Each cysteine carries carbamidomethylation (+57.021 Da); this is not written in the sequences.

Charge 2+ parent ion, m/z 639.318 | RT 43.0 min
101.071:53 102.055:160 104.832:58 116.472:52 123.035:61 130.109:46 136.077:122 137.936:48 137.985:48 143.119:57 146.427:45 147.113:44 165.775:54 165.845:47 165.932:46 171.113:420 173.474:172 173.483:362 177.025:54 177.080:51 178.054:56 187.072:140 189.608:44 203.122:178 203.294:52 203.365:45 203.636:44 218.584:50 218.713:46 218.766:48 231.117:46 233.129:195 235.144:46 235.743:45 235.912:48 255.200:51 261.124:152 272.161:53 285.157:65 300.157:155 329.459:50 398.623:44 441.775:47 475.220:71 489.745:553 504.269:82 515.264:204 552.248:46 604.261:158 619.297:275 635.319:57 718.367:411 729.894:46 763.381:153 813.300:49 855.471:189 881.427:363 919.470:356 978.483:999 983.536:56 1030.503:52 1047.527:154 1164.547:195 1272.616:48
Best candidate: LGEPYVDEVEK (0.99)
Modifications: none | Elemental formula: C57H88N12O21 | Share of listed intensity explained: 56% | Bonds covered: 8 of 10 | Organism: Nitratidesulfovibrio vulgaris | Precursor neutral mass: 1276.621 Da
Peak identities:
101.071 53 unassigned
102.055 160 imm E
104.832 58 unassigned
116.472 52 unassigned
123.035 61 unassigned
130.109 46 unassigned
136.077 122 imm Y
137.936 48 unassigned
137.985 48 unassigned
143.119 57 a2
146.427 45 unassigned
147.113 44 y1
165.775 54 unassigned
165.845 47 unassigned
165.932 46 unassigned
171.113 420 b2
173.474 172 unassigned
173.483 362 unassigned
177.025 54 unassigned
177.080 51 unassigned
178.054 56 unassigned
187.072 140 int(GE)
189.608 44 unassigned
203.122 178 unassigned
203.294 52 unassigned
203.365 45 unassigned
203.636 44 unassigned
218.584 50 unassigned
218.713 46 unassigned
218.766 48 unassigned
231.117 46 unassigned
233.129 195 int(PY-CO)
235.144 46 unassigned
235.743 45 unassigned
235.912 48 unassigned
255.200 51 unassigned
261.124 152 int(PY)
272.161 53 a3
285.157 65 unassigned
300.157 155 b3
329.459 50 unassigned
398.623 44 unassigned
441.775 47 unassigned
475.220 71 int(PYVD)
489.745 553 y8++
504.269 82 y4
515.264 204 unassigned
552.248 46 unassigned
604.261 158 int(PYVDE)
619.297 275 y5
635.319 57 unassigned
718.367 411 y6
729.894 46 unassigned
763.381 153 unassigned
813.300 49 unassigned
855.471 189 unassigned
881.427 363 y7
919.470 356 unassigned
978.483 999 y8
983.536 56 unassigned
1030.503 52 unassigned
1047.527 154 unassigned
1164.547 195 y10
1272.616 48 unassigned

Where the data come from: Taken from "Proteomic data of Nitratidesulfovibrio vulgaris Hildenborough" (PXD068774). The analysed material came from Nitratidesulfovibrio vulgaris str. Hildenborough. Conditions of this sample: strain: Hildenborough DSM 644; material: whole cell pellet; treatment: no sulfamethoxazole; dose: 0 µM; medium: hydrogen, acetate, sulfate; time: day 31, late stationary phase; extract: tryptic digest of crude extract. Peptides were generated by digestion with trypsin. Fragment spectra were generated by HCD and measured on Orbitrap Fusion.